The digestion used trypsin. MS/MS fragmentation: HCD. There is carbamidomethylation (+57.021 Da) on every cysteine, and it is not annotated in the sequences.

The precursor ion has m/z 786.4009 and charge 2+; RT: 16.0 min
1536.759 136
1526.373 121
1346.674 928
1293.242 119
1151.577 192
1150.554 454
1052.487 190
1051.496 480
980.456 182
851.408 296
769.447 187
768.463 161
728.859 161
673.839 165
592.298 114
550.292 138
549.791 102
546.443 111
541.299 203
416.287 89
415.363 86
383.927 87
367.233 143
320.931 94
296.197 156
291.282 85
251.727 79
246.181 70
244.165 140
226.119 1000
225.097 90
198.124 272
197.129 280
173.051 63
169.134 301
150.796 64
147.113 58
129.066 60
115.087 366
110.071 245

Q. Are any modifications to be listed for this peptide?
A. No modification to report.

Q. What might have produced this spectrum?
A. PQPVVAESTASSSSPK, firm

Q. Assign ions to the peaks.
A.
y1	147.113
int PV-CO	169.134
int PV	197.129
a2	198.124
b2	226.119
y2	244.165
int PVV	296.197
int PVVA	367.233
y6	592.298
y14 2+	673.839
y15-H2O 2+	728.859
y9	851.408
y10	980.456
y11	1051.496
y12	1150.554
y14	1346.674

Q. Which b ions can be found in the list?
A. b2.

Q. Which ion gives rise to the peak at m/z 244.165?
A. m/z 244.165 is assigned as y2, that is, the last 2 residues (PK), charge 1+.